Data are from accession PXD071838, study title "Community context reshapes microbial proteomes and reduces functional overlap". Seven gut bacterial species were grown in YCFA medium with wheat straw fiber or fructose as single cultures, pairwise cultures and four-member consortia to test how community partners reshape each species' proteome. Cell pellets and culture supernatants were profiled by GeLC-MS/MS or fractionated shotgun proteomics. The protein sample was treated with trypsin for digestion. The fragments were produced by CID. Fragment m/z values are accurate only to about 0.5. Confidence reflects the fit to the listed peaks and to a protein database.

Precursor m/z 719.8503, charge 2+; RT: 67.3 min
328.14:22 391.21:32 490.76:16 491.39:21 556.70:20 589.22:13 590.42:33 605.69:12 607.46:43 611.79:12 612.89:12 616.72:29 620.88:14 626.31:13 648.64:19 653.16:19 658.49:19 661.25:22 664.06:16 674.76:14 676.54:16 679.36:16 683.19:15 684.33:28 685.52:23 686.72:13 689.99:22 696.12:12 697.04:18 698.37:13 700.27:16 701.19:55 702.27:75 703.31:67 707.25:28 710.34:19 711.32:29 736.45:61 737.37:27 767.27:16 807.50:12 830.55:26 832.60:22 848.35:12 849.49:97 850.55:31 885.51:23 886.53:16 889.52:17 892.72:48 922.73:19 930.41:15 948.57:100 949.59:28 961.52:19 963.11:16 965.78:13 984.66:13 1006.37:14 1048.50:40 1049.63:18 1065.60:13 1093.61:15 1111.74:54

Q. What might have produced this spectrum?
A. DVLYVLEESDEK (confident)

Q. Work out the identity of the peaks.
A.
y8 948.57
y7 849.49
y6 736.45
y9 1111.74
y5 607.46
b9 1048.50
b5 590.42
y3 391.21
y7 isotope 850.55
y8 isotope 949.59
y6 isotope 737.37
b7 832.60
b3 328.14
b4 491.39
b8 961.52
b9 isotope 1049.63
y9-H2O 1093.61
y10(2+) 612.89

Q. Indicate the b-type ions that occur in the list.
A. b3, b4, b5, b7, b8 and b9.

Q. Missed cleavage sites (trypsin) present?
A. No site was missed.

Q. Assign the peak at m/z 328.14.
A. It is b3 at m/z 328.14: the first 3 residues (DVL), charge 1+.

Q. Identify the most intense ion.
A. The ion at m/z 948.57 is y8, corresponding to the last 8 residues (VLEESDEK), charge 1+.